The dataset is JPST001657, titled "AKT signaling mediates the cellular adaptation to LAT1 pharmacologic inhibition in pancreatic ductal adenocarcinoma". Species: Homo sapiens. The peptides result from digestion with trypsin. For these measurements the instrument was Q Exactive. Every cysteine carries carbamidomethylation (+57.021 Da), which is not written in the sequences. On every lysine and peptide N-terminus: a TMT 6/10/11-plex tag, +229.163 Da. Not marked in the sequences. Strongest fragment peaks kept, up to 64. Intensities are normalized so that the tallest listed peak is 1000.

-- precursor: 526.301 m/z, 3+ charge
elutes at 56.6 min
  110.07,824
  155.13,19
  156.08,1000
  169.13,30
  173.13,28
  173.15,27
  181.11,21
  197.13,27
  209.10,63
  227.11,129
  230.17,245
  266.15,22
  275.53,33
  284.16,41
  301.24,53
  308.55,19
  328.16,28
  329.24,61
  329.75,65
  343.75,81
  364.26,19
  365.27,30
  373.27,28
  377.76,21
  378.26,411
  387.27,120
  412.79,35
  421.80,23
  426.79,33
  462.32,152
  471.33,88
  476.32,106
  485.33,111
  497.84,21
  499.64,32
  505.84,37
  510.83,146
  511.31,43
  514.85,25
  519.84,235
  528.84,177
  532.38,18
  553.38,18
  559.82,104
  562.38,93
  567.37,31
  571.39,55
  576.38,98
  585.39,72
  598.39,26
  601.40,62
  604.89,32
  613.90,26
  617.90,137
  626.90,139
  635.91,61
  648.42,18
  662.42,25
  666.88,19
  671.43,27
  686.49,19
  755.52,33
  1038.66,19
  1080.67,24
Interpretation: VKS[Phospho]PVSLTAH
Chance of being right: 0.95
Next best: VKSPVS[Phospho]LTAH, probability 0.05
The site of the modification is ambiguous.
Elemental formula: C62[13C]8H120N15[15N]2O21P | Intensity explained: 66% | Organism: Homo sapiens | Precursor neutral mass: 1575.881 Da | Termini: one end was not made by the enzyme | Residues the ladder does not order: S3-L7
Matched peaks for the first candidate: 110.07 is imm(H) | 156.08 is y1 | 169.13 is int. PV-CO | 197.13 is int. PV | 209.10 is y2-H2O | 227.11 is y2 | 230.17 is whole tag | 266.15 is int. PVS-H2O | 284.16 is int. PVS | 301.24 is a1 | 328.16 is y3 | 329.24 is b1 | 343.75 is b2++ | 378.26 is b3-H3PO4++ | 426.79 is b4-H3PO4++ | 476.32 is b5-H3PO4++ | 519.84 is b6-H3PO4++ | 559.82 is b6-H2O++ | 576.38 is b7-H3PO4++ | 626.90 is b8-H3PO4++ | 662.42 is b9-H3PO4++ | 666.88 is b8-H2O++ | 686.49 is b2 | 755.52 is b3-H3PO4 | 1038.66 is b6-H3PO4